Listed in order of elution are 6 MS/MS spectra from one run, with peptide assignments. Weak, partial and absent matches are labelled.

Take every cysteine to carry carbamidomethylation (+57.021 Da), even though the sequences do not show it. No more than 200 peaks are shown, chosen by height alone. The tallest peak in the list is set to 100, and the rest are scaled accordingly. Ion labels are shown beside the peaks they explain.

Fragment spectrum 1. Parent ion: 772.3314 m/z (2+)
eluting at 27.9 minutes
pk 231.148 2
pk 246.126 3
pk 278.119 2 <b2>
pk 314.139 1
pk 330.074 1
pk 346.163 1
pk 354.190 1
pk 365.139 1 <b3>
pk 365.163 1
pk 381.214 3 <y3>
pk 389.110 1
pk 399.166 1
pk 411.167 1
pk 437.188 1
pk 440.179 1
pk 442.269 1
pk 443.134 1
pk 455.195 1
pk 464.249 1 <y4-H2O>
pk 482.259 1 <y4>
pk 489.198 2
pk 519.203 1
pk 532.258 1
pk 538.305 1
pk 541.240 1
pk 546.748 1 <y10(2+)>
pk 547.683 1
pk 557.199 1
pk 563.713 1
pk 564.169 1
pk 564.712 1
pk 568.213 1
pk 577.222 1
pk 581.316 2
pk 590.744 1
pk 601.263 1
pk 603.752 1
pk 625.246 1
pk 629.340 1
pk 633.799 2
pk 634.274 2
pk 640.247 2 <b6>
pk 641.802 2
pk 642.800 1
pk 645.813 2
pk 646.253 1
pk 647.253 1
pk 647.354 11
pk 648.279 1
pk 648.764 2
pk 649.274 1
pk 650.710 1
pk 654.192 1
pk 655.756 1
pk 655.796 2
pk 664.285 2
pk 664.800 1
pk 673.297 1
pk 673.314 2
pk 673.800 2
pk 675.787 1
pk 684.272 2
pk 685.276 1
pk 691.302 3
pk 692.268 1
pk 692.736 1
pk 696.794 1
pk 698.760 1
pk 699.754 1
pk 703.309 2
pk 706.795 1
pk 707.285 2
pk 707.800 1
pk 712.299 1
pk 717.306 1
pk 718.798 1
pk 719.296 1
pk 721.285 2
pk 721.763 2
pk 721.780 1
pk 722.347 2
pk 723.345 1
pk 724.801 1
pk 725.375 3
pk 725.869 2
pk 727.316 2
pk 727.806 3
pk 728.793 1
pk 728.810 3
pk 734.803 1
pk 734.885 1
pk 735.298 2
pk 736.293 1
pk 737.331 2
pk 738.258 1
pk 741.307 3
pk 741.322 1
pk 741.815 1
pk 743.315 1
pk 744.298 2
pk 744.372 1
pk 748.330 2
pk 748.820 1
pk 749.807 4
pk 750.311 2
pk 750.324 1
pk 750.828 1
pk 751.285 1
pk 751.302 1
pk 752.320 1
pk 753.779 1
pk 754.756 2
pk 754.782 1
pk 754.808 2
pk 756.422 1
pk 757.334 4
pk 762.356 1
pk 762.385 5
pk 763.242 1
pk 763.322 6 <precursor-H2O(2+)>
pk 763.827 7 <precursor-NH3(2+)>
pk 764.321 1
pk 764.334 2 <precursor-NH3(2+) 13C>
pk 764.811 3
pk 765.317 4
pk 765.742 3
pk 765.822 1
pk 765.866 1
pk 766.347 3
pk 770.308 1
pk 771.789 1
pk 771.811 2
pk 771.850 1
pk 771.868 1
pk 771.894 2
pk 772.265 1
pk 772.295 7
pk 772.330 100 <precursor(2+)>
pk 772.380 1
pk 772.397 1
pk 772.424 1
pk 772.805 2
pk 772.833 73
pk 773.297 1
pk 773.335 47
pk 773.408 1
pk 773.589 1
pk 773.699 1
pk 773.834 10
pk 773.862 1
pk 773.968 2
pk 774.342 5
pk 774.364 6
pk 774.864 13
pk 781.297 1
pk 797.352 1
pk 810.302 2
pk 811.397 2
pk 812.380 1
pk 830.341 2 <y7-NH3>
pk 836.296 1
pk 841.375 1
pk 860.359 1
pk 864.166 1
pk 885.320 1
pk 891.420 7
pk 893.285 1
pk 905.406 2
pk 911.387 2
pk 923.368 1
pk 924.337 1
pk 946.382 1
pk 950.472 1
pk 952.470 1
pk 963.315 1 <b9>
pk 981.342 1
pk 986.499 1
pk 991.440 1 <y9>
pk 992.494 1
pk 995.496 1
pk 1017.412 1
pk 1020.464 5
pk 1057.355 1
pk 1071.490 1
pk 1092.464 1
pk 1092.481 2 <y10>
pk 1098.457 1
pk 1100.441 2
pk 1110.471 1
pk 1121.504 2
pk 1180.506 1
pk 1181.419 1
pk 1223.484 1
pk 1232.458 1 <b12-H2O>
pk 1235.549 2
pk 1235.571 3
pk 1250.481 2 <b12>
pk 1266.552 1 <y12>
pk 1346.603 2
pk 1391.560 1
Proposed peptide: YNSSTSGDEVTSFK, carrying a sodium ion in place of a proton (+21.982 Da) at an undetermined site
Chance of being right: 35%

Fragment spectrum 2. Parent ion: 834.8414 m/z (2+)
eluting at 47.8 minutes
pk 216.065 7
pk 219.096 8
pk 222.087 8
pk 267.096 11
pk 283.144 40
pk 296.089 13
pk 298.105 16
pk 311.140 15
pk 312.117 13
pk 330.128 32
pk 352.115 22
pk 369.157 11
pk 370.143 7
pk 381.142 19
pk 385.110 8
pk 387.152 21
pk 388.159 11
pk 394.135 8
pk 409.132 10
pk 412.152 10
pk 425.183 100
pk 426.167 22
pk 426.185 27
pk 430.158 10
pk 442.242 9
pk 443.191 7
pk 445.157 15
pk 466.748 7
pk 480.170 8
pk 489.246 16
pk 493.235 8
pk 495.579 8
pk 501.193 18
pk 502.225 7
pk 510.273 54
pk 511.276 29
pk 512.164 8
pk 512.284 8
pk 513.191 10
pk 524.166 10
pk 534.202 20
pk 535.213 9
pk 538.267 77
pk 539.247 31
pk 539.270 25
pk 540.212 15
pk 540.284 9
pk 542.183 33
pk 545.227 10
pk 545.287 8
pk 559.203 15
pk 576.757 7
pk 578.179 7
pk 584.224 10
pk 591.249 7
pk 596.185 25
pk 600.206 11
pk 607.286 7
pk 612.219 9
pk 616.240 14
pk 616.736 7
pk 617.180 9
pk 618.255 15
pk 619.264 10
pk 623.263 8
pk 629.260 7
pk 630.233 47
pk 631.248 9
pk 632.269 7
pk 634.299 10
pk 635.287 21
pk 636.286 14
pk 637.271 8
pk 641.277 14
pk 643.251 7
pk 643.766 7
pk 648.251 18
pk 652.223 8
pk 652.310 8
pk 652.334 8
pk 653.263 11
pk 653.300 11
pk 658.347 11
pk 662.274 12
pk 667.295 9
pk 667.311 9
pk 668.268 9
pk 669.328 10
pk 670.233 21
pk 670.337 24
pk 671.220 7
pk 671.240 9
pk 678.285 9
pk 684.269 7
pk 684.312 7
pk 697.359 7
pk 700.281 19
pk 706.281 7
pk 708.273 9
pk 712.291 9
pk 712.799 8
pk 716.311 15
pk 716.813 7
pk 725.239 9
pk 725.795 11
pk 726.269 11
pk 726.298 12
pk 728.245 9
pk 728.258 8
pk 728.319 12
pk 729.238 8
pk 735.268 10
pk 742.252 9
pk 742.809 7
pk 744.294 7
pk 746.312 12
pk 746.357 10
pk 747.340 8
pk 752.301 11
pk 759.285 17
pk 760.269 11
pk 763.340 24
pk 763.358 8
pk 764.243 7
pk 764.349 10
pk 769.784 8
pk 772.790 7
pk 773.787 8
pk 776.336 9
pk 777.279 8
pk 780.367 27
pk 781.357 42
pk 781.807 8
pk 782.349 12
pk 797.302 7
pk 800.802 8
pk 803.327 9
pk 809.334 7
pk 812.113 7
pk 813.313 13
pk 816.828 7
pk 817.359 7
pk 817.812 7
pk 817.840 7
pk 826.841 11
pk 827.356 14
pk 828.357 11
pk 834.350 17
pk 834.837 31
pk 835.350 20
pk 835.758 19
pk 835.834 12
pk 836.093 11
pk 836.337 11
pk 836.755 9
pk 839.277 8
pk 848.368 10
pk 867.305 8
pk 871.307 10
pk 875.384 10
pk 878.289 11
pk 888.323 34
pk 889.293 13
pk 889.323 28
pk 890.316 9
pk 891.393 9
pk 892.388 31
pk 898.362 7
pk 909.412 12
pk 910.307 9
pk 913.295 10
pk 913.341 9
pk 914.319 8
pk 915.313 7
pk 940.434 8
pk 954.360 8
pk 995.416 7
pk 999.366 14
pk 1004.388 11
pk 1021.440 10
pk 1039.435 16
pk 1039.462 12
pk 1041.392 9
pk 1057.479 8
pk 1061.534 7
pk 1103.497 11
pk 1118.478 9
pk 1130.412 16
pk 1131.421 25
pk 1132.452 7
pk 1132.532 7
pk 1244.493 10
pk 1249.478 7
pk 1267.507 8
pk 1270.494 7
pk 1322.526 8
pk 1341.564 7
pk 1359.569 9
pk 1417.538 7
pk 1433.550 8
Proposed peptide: not identified

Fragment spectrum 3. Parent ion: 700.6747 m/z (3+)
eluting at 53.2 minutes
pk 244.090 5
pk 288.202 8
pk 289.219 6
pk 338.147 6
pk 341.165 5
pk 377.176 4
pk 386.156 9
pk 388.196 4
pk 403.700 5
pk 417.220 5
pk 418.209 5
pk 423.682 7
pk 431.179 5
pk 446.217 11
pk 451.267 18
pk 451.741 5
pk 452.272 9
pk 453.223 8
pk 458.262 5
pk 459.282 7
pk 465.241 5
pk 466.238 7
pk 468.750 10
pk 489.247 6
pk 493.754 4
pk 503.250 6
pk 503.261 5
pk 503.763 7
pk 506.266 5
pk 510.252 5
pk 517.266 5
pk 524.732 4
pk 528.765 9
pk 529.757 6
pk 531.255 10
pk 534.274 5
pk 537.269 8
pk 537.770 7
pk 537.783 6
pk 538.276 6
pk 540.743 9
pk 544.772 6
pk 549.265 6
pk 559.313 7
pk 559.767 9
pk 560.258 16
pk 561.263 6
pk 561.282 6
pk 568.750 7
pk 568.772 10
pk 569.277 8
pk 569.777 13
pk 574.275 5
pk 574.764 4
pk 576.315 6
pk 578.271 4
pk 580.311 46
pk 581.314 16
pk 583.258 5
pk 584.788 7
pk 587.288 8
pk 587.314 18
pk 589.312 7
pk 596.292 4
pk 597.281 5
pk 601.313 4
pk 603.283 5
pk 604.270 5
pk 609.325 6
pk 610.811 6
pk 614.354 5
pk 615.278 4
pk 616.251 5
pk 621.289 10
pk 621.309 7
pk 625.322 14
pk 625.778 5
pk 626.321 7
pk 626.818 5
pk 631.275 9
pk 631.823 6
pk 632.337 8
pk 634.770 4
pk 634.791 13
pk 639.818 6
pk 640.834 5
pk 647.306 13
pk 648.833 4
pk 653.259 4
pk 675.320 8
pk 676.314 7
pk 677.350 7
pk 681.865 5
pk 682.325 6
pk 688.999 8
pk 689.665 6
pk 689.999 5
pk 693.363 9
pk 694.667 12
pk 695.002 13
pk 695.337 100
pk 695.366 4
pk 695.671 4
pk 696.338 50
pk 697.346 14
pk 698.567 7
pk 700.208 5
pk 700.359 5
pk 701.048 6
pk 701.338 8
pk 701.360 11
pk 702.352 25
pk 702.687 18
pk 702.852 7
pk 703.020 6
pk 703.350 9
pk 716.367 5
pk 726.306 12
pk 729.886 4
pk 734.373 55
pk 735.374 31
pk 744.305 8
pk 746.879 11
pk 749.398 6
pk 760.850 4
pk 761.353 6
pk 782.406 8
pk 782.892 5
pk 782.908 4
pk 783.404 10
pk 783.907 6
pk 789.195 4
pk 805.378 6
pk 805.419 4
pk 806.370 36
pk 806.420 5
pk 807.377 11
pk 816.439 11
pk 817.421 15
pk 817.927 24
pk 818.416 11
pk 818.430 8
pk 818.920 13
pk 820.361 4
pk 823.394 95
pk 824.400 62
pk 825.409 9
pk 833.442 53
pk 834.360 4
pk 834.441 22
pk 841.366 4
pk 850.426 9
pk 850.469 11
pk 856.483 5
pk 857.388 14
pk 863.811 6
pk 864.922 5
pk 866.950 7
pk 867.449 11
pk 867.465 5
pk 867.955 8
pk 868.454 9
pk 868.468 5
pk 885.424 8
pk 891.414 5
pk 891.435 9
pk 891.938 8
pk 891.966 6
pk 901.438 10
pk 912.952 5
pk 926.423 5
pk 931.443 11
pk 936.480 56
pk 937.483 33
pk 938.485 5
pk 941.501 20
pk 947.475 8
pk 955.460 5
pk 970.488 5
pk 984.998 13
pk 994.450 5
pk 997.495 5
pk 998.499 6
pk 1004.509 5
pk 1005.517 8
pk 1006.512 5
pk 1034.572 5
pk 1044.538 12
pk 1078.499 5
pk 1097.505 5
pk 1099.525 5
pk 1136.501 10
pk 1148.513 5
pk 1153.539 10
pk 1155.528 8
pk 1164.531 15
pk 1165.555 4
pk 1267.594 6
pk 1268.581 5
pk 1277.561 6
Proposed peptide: no peptide assigned

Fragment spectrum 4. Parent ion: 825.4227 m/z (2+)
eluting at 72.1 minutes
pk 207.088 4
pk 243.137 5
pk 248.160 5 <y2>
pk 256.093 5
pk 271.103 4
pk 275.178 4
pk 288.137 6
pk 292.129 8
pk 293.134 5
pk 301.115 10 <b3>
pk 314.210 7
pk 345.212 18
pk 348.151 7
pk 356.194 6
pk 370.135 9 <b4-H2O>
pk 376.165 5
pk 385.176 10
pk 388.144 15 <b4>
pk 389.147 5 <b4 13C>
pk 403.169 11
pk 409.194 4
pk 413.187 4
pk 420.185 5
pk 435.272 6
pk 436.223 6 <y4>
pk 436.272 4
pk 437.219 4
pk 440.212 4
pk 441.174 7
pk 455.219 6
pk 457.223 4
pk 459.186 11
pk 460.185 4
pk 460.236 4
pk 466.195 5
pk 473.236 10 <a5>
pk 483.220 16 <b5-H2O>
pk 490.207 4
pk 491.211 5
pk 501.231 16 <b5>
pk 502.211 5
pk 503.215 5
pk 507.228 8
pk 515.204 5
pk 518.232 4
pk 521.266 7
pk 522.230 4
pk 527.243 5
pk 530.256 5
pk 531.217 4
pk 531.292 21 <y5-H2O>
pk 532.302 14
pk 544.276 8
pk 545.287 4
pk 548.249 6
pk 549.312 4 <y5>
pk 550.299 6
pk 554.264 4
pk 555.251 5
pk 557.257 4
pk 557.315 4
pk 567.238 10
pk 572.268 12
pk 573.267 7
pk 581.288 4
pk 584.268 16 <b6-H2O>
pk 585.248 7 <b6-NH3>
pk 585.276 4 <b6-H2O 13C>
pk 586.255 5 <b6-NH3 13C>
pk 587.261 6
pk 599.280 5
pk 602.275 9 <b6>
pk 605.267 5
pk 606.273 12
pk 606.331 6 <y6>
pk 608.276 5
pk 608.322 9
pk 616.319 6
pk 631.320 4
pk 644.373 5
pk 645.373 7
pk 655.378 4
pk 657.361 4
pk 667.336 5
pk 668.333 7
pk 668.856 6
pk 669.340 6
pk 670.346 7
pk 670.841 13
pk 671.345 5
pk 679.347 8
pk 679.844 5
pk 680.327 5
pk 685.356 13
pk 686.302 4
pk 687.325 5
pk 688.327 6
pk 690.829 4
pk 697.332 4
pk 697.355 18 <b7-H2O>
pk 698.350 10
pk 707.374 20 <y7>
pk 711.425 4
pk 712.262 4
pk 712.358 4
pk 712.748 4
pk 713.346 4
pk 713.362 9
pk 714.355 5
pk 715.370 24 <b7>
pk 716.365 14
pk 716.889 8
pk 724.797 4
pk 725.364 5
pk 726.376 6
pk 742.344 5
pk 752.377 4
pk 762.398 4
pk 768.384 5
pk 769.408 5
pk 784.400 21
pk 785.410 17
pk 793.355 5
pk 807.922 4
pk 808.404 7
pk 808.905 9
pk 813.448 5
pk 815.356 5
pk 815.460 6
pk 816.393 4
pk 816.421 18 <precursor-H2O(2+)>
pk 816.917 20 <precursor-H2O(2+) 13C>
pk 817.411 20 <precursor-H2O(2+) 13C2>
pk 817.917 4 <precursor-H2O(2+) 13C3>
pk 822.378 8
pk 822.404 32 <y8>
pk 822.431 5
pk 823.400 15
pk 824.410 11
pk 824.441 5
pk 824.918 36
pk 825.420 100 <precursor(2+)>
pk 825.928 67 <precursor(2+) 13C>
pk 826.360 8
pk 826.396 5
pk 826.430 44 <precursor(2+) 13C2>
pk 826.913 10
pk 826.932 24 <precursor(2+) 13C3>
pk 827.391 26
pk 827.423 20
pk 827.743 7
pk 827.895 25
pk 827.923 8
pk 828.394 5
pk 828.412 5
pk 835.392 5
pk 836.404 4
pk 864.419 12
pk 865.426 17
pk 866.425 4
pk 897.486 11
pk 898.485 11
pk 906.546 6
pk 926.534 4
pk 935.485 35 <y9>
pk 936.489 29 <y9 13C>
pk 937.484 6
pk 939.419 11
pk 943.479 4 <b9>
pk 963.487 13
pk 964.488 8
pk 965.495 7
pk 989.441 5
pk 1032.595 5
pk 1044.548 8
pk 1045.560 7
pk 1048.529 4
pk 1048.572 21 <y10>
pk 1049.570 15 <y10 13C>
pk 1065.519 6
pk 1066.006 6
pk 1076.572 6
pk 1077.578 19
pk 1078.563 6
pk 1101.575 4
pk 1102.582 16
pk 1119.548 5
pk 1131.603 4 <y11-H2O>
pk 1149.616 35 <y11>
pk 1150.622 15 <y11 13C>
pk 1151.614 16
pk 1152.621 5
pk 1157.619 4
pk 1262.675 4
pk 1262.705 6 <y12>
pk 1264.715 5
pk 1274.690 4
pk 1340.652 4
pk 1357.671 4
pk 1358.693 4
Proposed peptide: AN(+0.98)NSLTIIDTGIGMTK
Chance of being right: 70%
Also possible: ANN(+0.98)SLTIIDTGIGMTK (30%)

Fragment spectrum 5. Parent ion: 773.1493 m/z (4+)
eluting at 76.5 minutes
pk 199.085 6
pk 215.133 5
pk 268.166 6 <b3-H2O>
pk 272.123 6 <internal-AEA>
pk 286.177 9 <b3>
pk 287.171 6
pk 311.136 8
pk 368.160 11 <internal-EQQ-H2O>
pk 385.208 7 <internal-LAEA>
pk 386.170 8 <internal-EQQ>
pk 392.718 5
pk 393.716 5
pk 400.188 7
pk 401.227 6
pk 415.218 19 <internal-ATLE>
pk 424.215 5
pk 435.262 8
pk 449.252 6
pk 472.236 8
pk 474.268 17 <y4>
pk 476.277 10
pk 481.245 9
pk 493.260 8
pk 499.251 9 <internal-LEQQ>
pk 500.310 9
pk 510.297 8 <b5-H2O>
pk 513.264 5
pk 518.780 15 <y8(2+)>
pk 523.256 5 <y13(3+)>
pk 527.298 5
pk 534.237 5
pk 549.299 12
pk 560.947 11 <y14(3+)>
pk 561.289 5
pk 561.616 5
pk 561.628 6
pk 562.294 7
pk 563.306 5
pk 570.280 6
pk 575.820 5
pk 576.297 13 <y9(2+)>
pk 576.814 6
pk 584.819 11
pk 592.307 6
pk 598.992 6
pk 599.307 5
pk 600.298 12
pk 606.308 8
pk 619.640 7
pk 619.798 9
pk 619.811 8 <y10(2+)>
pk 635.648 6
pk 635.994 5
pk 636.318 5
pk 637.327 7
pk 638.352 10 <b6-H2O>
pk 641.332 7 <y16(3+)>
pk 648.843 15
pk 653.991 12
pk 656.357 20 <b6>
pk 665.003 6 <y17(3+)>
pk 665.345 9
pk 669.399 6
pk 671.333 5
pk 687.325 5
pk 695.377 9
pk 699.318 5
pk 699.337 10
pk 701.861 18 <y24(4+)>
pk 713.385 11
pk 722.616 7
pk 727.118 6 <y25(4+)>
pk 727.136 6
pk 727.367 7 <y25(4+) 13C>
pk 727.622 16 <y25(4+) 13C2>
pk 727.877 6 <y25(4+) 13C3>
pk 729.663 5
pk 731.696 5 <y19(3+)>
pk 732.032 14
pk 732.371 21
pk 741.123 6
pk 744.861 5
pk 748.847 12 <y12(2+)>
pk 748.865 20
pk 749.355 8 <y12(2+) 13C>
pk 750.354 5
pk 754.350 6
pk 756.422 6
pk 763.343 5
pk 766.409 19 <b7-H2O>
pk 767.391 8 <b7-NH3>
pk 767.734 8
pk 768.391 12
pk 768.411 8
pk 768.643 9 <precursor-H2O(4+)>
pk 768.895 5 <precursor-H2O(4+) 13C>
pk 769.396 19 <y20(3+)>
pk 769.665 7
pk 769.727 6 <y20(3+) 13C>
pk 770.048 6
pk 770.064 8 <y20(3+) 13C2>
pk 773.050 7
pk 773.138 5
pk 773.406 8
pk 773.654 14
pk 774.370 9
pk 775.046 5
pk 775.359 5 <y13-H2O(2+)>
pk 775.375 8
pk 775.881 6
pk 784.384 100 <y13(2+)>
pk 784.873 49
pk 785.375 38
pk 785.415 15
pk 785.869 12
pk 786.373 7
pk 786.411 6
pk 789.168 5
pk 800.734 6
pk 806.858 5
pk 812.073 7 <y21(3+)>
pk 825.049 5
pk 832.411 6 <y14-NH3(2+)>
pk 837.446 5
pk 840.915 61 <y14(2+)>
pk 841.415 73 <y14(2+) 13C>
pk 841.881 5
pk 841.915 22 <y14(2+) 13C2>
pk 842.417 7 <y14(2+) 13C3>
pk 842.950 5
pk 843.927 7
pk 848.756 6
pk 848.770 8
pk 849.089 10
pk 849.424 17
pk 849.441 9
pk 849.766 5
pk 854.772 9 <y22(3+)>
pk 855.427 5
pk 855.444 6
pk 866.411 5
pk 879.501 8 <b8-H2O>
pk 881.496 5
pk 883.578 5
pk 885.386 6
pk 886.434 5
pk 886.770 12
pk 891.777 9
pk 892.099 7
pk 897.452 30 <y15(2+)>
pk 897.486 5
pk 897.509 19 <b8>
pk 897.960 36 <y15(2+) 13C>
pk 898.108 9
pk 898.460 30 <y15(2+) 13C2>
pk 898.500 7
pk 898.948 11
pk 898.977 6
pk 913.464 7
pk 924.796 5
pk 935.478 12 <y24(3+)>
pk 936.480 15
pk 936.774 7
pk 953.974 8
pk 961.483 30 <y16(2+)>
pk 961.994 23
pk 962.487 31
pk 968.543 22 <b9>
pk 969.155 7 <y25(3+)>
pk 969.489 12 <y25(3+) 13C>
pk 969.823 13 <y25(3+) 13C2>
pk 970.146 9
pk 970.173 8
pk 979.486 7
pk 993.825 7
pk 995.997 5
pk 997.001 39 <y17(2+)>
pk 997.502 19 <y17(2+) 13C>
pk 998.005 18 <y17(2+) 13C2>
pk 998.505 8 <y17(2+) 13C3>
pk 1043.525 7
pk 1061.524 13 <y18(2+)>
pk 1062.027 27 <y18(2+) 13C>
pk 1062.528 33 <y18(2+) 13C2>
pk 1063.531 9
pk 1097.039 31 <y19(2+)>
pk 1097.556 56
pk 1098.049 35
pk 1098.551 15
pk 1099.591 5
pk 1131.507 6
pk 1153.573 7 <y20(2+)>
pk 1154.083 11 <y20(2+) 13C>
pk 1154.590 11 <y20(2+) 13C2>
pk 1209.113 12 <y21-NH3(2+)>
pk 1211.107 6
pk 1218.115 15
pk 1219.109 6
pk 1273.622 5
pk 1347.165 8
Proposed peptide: IATLEQQLAEAQLIAED(+14.02)SDRKYDEVAR
Chance of being right: 55%
Also possible: IATLEQQLAEAQLIAE(+14.02)DSDRKYDEVAR (35%)

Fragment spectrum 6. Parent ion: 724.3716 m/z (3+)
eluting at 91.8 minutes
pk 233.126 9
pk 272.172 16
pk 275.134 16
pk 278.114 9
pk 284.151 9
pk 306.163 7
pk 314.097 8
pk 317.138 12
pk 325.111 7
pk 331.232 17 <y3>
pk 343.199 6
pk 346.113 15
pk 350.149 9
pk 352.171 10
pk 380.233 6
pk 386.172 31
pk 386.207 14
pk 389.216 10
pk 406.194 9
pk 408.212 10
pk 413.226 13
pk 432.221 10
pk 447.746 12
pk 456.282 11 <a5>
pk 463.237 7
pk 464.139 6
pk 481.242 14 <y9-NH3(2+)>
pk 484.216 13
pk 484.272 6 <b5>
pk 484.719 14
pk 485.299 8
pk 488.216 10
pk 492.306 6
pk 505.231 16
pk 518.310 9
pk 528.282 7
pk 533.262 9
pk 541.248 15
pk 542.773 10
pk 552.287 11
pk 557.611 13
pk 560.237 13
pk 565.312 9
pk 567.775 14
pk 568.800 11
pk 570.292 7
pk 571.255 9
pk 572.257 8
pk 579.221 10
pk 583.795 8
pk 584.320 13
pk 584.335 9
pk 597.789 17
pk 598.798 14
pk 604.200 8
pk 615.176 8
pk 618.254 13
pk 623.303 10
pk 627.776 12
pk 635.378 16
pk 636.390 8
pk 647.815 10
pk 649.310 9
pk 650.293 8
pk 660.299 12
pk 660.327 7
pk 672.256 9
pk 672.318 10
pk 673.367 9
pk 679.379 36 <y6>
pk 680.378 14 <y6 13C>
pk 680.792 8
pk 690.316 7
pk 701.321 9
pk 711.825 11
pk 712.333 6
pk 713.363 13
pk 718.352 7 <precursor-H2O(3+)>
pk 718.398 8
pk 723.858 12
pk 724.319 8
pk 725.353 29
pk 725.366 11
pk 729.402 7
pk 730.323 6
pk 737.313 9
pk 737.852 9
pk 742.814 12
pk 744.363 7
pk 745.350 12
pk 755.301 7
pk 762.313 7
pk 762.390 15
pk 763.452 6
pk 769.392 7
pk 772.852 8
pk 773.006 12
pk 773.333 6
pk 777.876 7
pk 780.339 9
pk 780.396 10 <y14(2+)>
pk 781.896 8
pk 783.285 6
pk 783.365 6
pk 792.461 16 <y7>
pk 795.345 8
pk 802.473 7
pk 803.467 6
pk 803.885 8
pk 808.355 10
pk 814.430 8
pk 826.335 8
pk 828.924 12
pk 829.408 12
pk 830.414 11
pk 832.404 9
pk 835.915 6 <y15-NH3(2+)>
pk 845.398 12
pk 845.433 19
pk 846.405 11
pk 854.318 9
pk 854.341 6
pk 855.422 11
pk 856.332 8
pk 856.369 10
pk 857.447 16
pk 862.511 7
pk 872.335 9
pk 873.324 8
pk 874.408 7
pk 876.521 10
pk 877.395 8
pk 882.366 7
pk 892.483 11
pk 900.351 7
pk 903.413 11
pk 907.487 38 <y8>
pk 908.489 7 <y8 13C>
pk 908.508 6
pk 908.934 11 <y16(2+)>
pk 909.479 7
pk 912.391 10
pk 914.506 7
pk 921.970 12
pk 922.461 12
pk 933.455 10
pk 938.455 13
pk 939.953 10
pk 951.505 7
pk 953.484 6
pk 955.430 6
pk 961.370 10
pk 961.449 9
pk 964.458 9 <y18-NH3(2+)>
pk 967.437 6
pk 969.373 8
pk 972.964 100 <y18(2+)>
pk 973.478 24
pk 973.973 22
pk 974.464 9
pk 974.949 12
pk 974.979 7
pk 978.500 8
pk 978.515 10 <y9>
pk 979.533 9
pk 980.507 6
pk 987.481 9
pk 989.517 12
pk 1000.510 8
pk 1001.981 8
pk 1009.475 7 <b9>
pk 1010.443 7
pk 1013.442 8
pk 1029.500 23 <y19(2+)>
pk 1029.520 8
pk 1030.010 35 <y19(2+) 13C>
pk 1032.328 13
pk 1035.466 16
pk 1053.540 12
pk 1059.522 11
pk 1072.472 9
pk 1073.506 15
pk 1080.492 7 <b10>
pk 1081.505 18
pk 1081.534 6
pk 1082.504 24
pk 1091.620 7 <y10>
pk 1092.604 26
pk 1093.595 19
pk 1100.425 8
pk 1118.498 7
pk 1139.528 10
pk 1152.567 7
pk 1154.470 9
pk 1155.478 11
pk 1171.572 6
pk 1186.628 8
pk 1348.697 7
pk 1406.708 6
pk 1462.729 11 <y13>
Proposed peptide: ILAGEQPDYALADLYNAIAK with a sodium ion in place of a proton (+21.982 Da); the site is not settled
Chance of being right: 90%

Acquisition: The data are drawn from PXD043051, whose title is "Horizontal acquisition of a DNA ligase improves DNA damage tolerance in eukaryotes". Sample species: Adineta vaga. The sample: material: whole animal soluble protein extract. Protein cleavage by trypsin. The peptides were measured on timsTOF Pro.